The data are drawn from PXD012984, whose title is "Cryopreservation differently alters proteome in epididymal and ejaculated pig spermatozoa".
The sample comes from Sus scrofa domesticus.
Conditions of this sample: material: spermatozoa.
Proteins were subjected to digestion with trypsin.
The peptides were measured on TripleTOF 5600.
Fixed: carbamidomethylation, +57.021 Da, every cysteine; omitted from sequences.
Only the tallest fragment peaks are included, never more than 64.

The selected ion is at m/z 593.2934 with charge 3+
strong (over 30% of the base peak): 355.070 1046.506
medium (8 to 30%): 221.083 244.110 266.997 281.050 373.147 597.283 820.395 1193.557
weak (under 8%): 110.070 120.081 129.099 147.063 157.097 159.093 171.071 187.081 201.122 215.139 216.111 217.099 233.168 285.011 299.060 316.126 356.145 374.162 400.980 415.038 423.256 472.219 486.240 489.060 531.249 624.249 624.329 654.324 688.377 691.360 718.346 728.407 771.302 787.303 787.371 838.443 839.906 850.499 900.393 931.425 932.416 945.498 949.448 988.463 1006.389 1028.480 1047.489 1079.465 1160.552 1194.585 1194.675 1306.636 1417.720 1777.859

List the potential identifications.
1. VGWEIFPEEMHYLK (0.99)

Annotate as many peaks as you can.
y8 at 1046.506, y9 at 1193.557, internal GWE at 373.147, y9²⁺ at 597.283, y6 at 820.395, y13²⁺ at 839.906, imm(W) at 159.093, precursor at 1777.859, imm(F) at 120.081, b4 at 472.219, internal PEE at 356.145, y5 at 691.360, y7 at 949.448, internal PEEMHY at 787.303, y7-H2O at 931.425, y11²⁺ at 718.346, y3 at 423.256, y10 at 1306.636, imm(H) at 110.070, y8-H2O at 1028.480, b2 at 157.097, y7-NH3 at 932.416